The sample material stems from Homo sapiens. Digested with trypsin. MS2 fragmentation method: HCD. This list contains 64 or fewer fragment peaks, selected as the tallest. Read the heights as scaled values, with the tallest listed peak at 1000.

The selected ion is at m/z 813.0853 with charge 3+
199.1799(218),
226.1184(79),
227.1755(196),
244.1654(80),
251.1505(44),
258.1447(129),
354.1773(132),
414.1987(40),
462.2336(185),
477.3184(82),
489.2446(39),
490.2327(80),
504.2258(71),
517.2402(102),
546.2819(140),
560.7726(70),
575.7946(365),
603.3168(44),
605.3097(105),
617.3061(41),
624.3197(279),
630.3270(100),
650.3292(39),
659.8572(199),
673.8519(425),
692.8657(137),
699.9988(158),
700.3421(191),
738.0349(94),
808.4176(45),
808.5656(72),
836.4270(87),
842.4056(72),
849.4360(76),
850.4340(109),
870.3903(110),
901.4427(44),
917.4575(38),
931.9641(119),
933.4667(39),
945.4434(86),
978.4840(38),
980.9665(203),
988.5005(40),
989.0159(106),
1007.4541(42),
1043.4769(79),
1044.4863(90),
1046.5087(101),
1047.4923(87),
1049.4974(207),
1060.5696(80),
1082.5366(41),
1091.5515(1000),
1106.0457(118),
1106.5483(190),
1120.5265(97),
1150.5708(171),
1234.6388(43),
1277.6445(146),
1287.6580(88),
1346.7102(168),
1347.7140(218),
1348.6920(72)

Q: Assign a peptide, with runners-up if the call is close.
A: LLLHC[Carbamidomethyl]EGRGNPVPQQYLWEK (0.99)

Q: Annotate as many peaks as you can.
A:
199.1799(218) a(2),
226.1184(79) internal-PQ,
227.1755(196) b(2),
244.1654(80) n/a,
251.1505(44) internal-LH,
258.1447(129) y(2)-H2O,
354.1773(132) internal-PQQ,
414.1987(40) n/a,
462.2336(185) y(3),
477.3184(82) b(4),
489.2446(39) y(7)-NH3(2+),
490.2327(80) n/a,
504.2258(71) n/a,
517.2402(102) internal-PQQY,
546.2819(140) y(8)(2+),
560.7726(70) n/a,
575.7946(365) b(10)(2+),
603.3168(44) n/a,
605.3097(105) n/a,
617.3061(41) n/a,
624.3197(279) b(11)(2+),
630.3270(100) internal-PQQYL,
650.3292(39) n/a,
659.8572(199) n/a,
673.8519(425) b(12)(2+),
692.8657(137) n/a,
699.9988(158) y(17)(3+),
700.3421(191) n/a,
738.0349(94) n/a,
808.4176(45) n/a,
808.5656(72) n/a,
836.4270(87) y(14)(2+),
842.4056(72) n/a,
849.4360(76) n/a,
850.4340(109) b(15)(2+),
870.3903(110) n/a,
901.4427(44) n/a,
917.4575(38) n/a,
931.9641(119) b(16)(2+),
933.4667(39) n/a,
945.4434(86) n/a,
978.4840(38) n/a,
980.9665(203) y(16)(2+),
988.5005(40) b(17)(2+),
989.0159(106) n/a,
1007.4541(42) n/a,
1043.4769(79) n/a,
1044.4863(90) n/a,
1046.5087(101) n/a,
1047.4923(87) n/a,
1049.4974(207) y(17)(2+),
1060.5696(80) n/a,
1082.5366(41) n/a,
1091.5515(1000) y(8),
1106.0457(118) y(18)(2+),
1106.5483(190) y(18)(2+) M+1,
1120.5265(97) n/a,
1150.5708(171) b(10),
1234.6388(43) n/a,
1277.6445(146) n/a,
1287.6580(88) y(10),
1346.7102(168) b(12),
1347.7140(218) b(12) M+1,
1348.6920(72) n/a